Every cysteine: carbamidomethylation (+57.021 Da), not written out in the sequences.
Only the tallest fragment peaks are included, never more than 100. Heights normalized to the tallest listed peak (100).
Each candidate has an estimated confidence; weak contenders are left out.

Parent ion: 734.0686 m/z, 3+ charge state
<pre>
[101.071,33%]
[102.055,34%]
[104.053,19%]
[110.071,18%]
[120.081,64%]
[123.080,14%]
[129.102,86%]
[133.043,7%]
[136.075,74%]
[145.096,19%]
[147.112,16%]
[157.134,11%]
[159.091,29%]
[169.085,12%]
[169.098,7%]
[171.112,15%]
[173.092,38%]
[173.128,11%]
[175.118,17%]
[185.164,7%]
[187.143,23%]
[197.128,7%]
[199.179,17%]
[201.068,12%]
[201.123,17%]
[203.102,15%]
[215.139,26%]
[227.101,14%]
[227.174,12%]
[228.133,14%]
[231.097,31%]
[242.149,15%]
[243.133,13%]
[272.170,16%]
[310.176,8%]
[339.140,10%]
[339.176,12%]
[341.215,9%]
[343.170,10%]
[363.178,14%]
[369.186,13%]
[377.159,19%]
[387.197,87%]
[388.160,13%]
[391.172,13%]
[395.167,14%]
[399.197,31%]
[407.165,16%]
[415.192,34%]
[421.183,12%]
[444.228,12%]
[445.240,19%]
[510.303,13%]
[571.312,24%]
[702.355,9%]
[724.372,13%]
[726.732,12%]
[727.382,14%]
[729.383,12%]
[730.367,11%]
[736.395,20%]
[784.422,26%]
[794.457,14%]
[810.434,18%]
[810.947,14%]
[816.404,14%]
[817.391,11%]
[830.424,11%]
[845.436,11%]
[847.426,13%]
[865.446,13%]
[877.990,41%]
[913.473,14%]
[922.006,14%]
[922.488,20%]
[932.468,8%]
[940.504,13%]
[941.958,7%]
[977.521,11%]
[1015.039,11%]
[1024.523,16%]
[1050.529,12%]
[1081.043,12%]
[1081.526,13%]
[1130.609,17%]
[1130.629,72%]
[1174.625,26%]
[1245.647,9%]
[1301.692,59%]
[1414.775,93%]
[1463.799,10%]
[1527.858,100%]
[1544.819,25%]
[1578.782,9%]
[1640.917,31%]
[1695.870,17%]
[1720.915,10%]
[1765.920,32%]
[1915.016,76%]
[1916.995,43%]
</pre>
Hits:
- TAICNLILGNPPSKVYGNIR (0.90)
PTMs: only the fixed ones; Calculated mass: 2199.1834 Da; Share of listed intensity explained: 28%; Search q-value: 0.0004; Observed mass: 2199.184 Da; Residues whose order the peaks leave open: T1-A2, N5-L6, G9-N10, P11-I19
Interpreted peaks: 1527.86 is y14 | 1414.78 is y13 | 1915.02 is y17 | 136.08 is imm Y | 1130.63 is y10 | 1301.69 is y12 | 877.99 is y16++ | 173.09 is b2 | 145.10 is a2 | 175.12 is y1 | 388.16 is ICN internal | 341.22 is NLI internal | 133.04 is imm C(cam)

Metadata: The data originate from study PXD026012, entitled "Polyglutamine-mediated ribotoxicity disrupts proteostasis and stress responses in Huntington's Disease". The study covers Homo sapiens and Mus musculus. Polysome or detergent-resistant aggregate proteins precipitated with methanol-chloroform, reduced, alkylated and trypsin digested in urea. Peptides were separated by nanoLC on a C18 EASY-Spray column and analysed by data-dependent MS/MS on a Q Exactive Plus or Orbitrap Elite. Conditions of this sample: method: HCD, Orbitrap MS/MS peak list (MaxQuant). For digestion, trypsin was used. Fragments with a clear isotope pattern were recalculated as singly charged ions.